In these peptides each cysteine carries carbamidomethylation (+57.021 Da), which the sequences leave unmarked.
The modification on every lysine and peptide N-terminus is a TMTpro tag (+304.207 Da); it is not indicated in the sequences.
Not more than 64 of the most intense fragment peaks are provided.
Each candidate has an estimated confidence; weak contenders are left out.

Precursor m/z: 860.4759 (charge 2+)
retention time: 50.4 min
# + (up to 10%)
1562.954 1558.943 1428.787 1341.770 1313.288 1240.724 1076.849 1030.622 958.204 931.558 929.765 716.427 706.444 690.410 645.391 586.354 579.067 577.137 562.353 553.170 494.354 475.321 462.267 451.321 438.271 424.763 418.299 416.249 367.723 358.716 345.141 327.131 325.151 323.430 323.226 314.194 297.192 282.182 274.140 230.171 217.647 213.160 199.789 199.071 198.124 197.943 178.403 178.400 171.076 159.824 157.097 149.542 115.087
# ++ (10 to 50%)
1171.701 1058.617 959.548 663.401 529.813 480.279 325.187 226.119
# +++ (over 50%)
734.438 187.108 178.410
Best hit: LGSTAPQVLSTSSPA [confident, 99%]
Modifications: only the fixed ones | Molecular formula: C68[13C]7H127N17[15N]2O26 | Error: -0.2 ppm | Cleavage: one end was not made by the enzyme | Order taken from the database: P6-Q7, S10-S12, P14-A15
Marked peaks: [(734.438, "b5"), (187.108, "y2"), (226.119, "internal PQ"), (959.548, "b7"), (1058.617, "b8"), (663.401, "b4"), (325.187, "internal PQV"), (1171.701, "b9"), (418.299, "b1"), (706.444, "a5"), (274.140, "y3"), (716.427, "b5-H2O"), (1030.622, "a8"), (562.353, "b3"), (931.558, "a7"), (645.391, "b4-H2O"), (213.160, "internal VL"), (1240.724, "b10-H2O"), (438.271, "internal PQVL"), (1341.770, "b11-H2O"), (198.124, "internal PQ-CO"), (475.321, "b2")]

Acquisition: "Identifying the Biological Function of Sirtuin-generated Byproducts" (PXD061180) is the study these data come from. Sampled organism(s): Homo sapiens. Sample details: strain: HCT116; material: cell lysate; extract: soluble fraction after 48-58 °C heat gradient; multiplexed treatments: water control, O-acetyl-ADP-ribose, ADP-ribose, nicotinamide, NAD, AMP (1 mM each). Digestion was done with trypsin. MS/MS on Orbitrap Fusion Lumos, fragmentation by HCD.